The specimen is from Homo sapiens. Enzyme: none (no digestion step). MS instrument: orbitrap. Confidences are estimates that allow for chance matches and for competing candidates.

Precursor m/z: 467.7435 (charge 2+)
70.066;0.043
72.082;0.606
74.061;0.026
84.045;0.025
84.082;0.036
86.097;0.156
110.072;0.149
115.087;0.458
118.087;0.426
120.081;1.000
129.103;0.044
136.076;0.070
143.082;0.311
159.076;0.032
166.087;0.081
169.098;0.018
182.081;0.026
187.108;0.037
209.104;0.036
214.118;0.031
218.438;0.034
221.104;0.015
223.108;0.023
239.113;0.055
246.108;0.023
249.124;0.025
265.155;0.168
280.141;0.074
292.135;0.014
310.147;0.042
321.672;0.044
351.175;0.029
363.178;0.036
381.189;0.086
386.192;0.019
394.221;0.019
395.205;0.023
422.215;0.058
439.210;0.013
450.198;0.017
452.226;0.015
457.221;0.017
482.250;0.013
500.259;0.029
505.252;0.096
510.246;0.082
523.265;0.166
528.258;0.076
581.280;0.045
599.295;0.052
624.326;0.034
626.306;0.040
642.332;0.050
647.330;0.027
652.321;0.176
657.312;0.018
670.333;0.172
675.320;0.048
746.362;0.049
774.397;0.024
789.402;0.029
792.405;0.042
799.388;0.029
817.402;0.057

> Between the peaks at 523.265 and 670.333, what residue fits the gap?
It works out to 147.068, which fits phenylalanine (F) (residue mass 147.068).

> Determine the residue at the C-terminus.
Valine (V).

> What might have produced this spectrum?
AAAAHTFFV
Est. probability: 0.99
Could also be: none found

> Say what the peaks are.
118.087 y1+, 265.155 y2+, 792.405 y7+, 143.082 b2+, 214.118 b3+, 422.215 b5+, 523.265 b6+, 670.333 b7+, 817.402 b8+, 774.397 y7-H2O+, 505.252 b6-H2O+, 652.321 b7-H2O+, 799.388 b8-H2O+, 115.087 a2+, 394.221 a5+, 789.402 a8+, 209.104 internal AH, 221.104 internal HT-H2O, 239.113 internal HT, 249.124 internal TF, 280.141 internal AAH, 381.189 internal AAHT, 457.221 internal AHTF, 72.082 V immonium, 74.061 T immonium, 110.072 H immonium, 120.081 F immonium

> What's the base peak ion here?
The m/z 120.081 peak is F immonium, meaning the immonium ion of phenylalanine.

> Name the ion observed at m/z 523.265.
m/z 523.265 corresponds to b6+, i.e. the first 6 residues (AAAAHT), charge 1+.